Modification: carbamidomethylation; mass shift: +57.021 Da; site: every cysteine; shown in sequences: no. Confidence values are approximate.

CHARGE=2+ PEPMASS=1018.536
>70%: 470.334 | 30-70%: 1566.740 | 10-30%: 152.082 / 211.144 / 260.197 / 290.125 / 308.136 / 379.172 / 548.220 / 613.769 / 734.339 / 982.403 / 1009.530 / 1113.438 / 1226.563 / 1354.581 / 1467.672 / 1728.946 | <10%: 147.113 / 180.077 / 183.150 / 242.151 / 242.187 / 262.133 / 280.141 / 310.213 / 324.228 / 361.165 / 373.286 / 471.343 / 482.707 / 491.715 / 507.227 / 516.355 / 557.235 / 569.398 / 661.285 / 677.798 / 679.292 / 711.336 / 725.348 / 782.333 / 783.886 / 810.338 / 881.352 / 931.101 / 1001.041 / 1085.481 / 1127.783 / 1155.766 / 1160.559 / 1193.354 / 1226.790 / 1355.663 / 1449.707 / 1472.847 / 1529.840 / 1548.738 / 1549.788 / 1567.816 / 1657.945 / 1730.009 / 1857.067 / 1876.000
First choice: (+42.01)-HQAQGDMATMLQLVPLLK
Chance of being right: 99%
Could also be: none close
Molecular formula: C89H150N24O26S2 | Calculated monoisotopic mass: 2035.0595 Da | Intensity explained: 82% | Backbone bonds with an ion: 16 of 17 | Protein: Cholesterol side-chain cleavage enzyme, mitochondrial (CYP11A1, P05108) | Organism: Homo sapiens | Neutral mass: 2035.057 Da
Marked peaks: y1 at 147.113; y2 at 260.197; y3 at 373.286; y4 at 470.334; y5 at 569.398; y13 at 1472.847; y14 at 1529.840; y16 at 1728.946; b1 at 180.077; b2 at 308.136; b3 at 379.172; b4 at 507.227; b6 at 679.292; b8 at 881.352; b9 at 982.403; b9++ at 491.715; b10 at 1113.438; b10++ at 557.235; b11++ at 613.769; b12 at 1354.581; b12++ at 677.798; b13 at 1467.672; b13++ at 734.339; b14 at 1566.740; b14++ at 783.886; y2-H2O at 242.187; b2-H2O at 290.125; b3-H2O at 361.165; b9-H2O++ at 482.707; b10-H2O++ at 548.220; b13-H2O++ at 725.348; b14-H2O at 1548.738; a1 at 152.082; a2 at 280.141; p-H2O++ at 1009.530; int. PL-CO at 183.150; int. PL at 211.144; int. LQ at 242.151; int. LVP at 310.213; int. PLL at 324.228

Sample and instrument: The sample originates from Homo sapiens. The protein sample was treated with trypsin for digestion. Fragmentation: HCD.